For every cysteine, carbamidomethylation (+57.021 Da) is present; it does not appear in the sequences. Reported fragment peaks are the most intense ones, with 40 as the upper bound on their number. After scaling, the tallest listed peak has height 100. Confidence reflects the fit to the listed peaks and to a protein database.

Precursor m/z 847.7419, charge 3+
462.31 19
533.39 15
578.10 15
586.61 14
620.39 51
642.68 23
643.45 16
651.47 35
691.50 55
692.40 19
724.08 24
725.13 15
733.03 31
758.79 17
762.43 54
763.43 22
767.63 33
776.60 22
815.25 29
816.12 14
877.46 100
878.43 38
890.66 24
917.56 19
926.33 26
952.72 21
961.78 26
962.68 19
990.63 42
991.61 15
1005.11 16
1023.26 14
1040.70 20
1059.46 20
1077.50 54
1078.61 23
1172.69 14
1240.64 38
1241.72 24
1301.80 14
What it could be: {"FN(deam)DRLNSPNLEYSLDAASASLDK": 0.40, "FNDRLNSPN(deam)LEYSLDAASASLDK": 0.30, "FNDRLN(deam)SPNLEYSLDAASASLDK": 0.20}
Too few site-determining ions to place the modification firmly.
From protein: Protein p97 cilium adhesin (P97, Q601L9)
Residues: 395-417
Observed mass: 2540.204 Da
Matched peaks (top candidate): 462.31: y4; 533.39: y5; 620.39: y6; 651.47: b11^2; 691.50: y7; 692.40: y7 13C; 724.08: b12-18^2; 733.03: b12^2; 762.43: y8; 763.43: y8 13C; 767.63: b13-18^2; 776.60: b13^2; 877.46: y9; 878.43: y9 13C; 890.66: b15^2; 926.33: b16^2; 952.72: b17-18^2; 961.78: b17^2; 990.63: y10; 991.61: y10 13C; 1040.70: b19^2; 1059.46: b9; 1077.50: y11; 1078.61: y11 13C; 1172.69: b10; 1240.64: y12; 1241.72: y12 13C

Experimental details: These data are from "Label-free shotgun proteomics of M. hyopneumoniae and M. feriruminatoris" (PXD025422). Organisms in this study: Mesomycoplasma hyopneumoniae 232 and Mycoplasma feriruminatoris. Recorded for this sample: strain: 232; material: cells; medium: Hayflick medium without glucose with 0.5% sodium pyruvate; time: 48 h growth. The enzyme used for digestion was trypsin. The peptide ions were fragmented by CID; the mass spectrometer was LTQ Orbitrap Velos. Expect fragment mass errors of up to 0.5 m/z.